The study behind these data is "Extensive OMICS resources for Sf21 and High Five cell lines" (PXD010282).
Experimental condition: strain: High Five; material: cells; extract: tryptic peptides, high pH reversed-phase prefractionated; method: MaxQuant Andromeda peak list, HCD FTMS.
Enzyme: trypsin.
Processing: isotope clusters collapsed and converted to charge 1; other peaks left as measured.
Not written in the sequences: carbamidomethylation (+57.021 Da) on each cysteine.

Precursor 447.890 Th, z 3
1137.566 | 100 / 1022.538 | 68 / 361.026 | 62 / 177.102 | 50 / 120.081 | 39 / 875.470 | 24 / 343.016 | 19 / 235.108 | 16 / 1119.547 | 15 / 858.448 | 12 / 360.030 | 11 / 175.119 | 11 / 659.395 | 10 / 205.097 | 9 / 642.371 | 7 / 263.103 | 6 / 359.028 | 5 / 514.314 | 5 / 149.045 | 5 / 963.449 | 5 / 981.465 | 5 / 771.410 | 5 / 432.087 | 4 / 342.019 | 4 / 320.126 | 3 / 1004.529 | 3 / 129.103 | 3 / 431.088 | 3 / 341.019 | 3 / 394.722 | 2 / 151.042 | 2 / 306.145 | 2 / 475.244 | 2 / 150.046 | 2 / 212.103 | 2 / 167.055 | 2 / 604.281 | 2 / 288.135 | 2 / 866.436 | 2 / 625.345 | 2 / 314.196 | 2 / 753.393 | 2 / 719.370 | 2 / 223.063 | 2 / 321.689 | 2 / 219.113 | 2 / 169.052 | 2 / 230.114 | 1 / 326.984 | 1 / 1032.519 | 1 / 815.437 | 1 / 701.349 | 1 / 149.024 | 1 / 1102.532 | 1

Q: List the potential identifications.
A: GFDFSEQSIRR (99%)

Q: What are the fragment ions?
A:
- imm F, 120.081
- y1, 175.119
- a2, 177.102
- b2, 205.097
- int. FS, 235.108
- int. FD, 263.103
- y2-NH3, 314.196
- b3, 320.126
- y5-NH3^2, 321.689
- y6^2, 394.722
- y4-NH3, 514.314
- y5-NH3, 642.371
- y5, 659.395
- y6-NH3, 771.410
- y7-NH3, 858.448
- y7, 875.470
- y8-H2O, 1004.529
- y8, 1022.538
- y9-H2O, 1119.547
- y9, 1137.566